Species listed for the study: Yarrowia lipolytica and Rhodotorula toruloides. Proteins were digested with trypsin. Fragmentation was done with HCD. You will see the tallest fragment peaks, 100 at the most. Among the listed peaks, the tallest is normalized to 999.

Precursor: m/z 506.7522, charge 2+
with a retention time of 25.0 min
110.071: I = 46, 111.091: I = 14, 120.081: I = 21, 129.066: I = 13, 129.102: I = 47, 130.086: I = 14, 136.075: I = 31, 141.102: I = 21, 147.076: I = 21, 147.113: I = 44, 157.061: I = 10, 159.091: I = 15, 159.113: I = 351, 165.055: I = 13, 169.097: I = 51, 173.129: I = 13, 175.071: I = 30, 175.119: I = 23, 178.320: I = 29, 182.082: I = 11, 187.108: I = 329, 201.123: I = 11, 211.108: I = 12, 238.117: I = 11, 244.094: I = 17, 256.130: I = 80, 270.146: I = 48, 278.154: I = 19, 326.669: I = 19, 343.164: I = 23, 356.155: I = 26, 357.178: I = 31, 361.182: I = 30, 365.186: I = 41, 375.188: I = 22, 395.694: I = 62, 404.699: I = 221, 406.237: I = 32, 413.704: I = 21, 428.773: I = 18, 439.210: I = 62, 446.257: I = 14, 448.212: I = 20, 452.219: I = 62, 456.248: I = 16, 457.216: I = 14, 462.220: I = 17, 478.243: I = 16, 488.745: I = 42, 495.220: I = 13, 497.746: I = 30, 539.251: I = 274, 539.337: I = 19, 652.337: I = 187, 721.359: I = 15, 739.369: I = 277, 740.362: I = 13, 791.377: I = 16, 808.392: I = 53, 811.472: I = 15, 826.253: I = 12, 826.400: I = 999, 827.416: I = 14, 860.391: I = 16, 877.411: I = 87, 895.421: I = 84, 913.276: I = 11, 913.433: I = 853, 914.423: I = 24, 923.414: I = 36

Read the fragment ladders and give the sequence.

The precursor is at m/z 506.7522, its charge is 2+, and its neutral mass is 1011.490 Da.

The y-ion series, read from the C-terminus, with a start of 19.018 (water plus a proton):
y1 147.113: +128.095 = K
y2 278.154: +131.041 = M
y3 365.186: +87.032 = S
y4 452.219: +87.033 = S
y5 539.251: +87.032 = S
y6 652.337: +113.086 = L/I
y7 739.369: +87.032 = S
y8 826.400: +87.031 = S
y9 913.433: +87.033 = S
MH+ - last y ion: 99.06 = V

VSSSLSSSMK, calculated mass 1011.491 Da, is the peptide that was matched. The steps do not tell L from I, so the letters chosen there are not shown by the ladders.

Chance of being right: 99%
Fragment assignments:
| m/z | ion |
|---|---|
| 147.113 | y1 +K |
| 278.154 | y2 +M |
| 365.186 | y3 +S |
| 452.219 | y4 +S |
| 539.251 | y5 +S |
| 652.337 | y6 +L |
| 326.669 | y6(2+) |
| 739.369 | y7 +S |
| 826.400 | y8 +S |
| 413.704 | y8(2+) |
| 913.433 | y9 +S |
| 457.216 | y9(2+) |
| 187.108 | b2 +VS |
| 129.102 | y1-18 |
| 130.086 | y1-17 |
| 721.359 | y7-18 |
| 361.182 | y7-18(2+) |
| 808.392 | y8-18 |
| 404.699 | y8-18(2+) |
| 895.421 | y9-18 |
| 448.212 | y9-18(2+) |
| 169.097 | b2-18 |
| 256.130 | b3-18 |
| 343.164 | b4-18 |
| 456.248 | b5-18 |
| 159.113 | a2 |
| 497.746 | p-18(2+) |
| 147.076 | internal SS-28 |
| 157.061 | internal SS-18 |
| 173.129 | internal SL-28 |
| 175.071 | internal SS |
| 201.123 | internal SL |
| 375.188 | internal SSSL |